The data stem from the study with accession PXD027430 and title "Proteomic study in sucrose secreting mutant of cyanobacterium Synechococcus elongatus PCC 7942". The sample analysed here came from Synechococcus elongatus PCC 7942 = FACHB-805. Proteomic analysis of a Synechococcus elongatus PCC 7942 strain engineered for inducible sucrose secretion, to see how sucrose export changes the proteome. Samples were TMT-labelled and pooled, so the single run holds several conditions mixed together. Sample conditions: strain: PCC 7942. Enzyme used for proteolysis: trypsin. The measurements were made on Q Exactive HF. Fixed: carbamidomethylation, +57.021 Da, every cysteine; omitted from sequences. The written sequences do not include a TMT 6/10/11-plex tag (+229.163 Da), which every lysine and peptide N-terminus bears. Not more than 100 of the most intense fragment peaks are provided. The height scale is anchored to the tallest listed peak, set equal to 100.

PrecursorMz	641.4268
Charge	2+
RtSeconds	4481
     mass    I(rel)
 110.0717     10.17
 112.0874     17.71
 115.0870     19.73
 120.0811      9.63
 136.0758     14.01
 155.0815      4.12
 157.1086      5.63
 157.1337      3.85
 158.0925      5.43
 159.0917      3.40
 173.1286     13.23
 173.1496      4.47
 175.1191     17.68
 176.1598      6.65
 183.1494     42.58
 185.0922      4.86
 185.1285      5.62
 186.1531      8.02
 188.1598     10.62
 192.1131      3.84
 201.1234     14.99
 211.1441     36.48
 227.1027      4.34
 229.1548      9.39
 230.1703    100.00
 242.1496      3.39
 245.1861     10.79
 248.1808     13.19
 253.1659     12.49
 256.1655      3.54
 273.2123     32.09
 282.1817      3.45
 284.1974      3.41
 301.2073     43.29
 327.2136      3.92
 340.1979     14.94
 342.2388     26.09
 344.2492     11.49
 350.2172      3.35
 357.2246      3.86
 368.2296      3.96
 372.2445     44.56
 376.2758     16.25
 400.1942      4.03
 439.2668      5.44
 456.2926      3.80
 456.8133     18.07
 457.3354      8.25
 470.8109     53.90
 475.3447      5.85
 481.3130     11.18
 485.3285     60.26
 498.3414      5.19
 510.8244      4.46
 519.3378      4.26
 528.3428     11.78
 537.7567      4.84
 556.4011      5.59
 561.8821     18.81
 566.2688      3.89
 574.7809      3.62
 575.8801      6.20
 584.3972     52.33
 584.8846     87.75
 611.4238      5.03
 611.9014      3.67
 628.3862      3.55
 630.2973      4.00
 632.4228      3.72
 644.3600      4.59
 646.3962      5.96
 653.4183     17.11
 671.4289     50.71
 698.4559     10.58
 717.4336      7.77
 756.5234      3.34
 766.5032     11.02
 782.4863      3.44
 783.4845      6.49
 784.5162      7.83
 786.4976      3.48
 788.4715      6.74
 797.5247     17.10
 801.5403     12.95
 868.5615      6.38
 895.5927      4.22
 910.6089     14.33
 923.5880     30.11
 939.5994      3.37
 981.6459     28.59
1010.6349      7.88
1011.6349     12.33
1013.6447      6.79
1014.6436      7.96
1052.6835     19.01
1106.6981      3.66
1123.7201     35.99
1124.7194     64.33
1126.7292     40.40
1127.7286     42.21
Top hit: AALVSLRPLL [99%]
Modified residues: only the fixed ones
Monoisotopic mass: 1280.8383 Da
Precursor mass error: +0.6 ppm
Bond coverage: 9 of 9
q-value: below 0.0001
Source protein: Hfq-related domain-containing protein (Synpcc7942_1926, Q31LW3)
Precursor neutral mass: 1280.839 Da
Residues the ladder does not order: none
Annotated peaks:
- 245.1861: y2
- 342.2388: y3
- 498.3414: y4
- 611.4238: y5
- 698.4559: y6
- 797.5247: y7
- 910.6089: y8
- 981.6459: y9
- 301.2073: b1
- 372.2445: b2
- 485.3285: b3
- 584.3972: b4
- 671.4289: b5
- 784.5162: b6
- 470.8109: b7++
- 519.3378: b8++
- 575.8801: b9++
- 481.3130: y4-NH3
- 653.4183: b5-H2O
- 766.5032: b6-H2O
- 923.5880: b7-NH3
- 510.8244: b8-NH3++
- 273.2123: a1
- 344.2492: a2
- 457.3354: a3
- 556.4011: a4
- 756.5234: a6
- 632.4228: prec-H2O++
- 284.1974: internal-ALV
- 357.2246: internal-SLR
- 456.2926: internal-VSLR
- 112.0874: imm R-NH3
- 230.1703: intact tag